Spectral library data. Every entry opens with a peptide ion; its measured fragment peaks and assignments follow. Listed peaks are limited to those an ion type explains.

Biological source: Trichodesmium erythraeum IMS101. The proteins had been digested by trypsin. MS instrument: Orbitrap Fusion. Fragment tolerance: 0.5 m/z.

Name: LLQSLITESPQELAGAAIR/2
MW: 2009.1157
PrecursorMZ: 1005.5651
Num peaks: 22
175.05 18 y1
227.08 21 b2
355.08 18 b3
359.12 17 y3
424.09 30 b4-18
442.11 18 b4
527.21 21 a5
537.24 19 b5-18
555.16 16 b5
558.26 14 y6
671.32 14 y7
1025.43 46 y10
1026.52 19 y10 M+1
1112.50 69 y11
1113.44 50 y11 M+1
1241.52 26 y12
1242.49 18 y12 M+1
1342.50 100 y13
1455.66 41 y14
1456.63 27 y14 M+1
1655.73 15 y16
1656.83 12 y16 M+1
Confidence: 99%